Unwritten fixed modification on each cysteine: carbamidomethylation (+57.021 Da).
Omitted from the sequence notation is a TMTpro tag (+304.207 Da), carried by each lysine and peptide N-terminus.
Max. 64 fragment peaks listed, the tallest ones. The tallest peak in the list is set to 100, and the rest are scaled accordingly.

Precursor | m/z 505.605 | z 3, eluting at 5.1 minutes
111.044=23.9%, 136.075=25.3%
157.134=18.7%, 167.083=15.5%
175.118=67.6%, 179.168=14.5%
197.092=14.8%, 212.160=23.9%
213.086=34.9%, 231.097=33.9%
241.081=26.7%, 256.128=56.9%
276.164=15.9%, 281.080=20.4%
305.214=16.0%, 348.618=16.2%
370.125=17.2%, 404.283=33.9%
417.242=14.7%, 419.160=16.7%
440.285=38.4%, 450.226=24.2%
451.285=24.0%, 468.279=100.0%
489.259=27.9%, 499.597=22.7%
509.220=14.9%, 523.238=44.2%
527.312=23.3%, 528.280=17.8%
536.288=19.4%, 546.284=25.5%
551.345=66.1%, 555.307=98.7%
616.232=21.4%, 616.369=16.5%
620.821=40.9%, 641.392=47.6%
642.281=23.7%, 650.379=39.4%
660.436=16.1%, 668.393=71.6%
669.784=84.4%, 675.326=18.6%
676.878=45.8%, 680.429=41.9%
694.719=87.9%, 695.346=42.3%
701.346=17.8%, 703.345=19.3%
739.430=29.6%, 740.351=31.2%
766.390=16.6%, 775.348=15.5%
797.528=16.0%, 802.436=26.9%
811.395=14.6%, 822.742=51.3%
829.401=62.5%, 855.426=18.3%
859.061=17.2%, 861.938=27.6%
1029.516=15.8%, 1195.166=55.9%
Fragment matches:
175.118	y1 +R
417.242	y3 +IE
546.284	y4 +E
675.326	y5 +E
468.279	b1 +Y
555.307	b2 +S
668.393	b3 +L
739.430	b4 +A
528.280	y4-18
829.401	y7-18
1029.516	y9-18
650.379	b3-18
440.285	a1
527.312	a2
499.597	precursor-18(3+)
136.075	immonium Y
305.214	cleaved tag
Top candidate: YSLATEEIER
Probability: 0.99
Runners-up: -
Formula: C60[13C]7H108N14[15N]2O23
Theoretical neutral mass: 1513.7949 Da
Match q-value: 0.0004
Source protein: TBC1 domain family member 9B (TBC1D9B, Q66K14)
Residues: 546-555
Residues whose order the peaks leave open: I8-E9

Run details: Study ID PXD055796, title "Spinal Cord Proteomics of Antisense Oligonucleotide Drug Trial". Taxonomy: Homo sapiens. Conditions of this sample: run type: fraction series; material: spinal cord tissue; extract: high-pH reversed-phase peptide fraction; fraction: 49. enzyme=trypsin. The instrument was Orbitrap Astral, and the fragmentation method was HCD.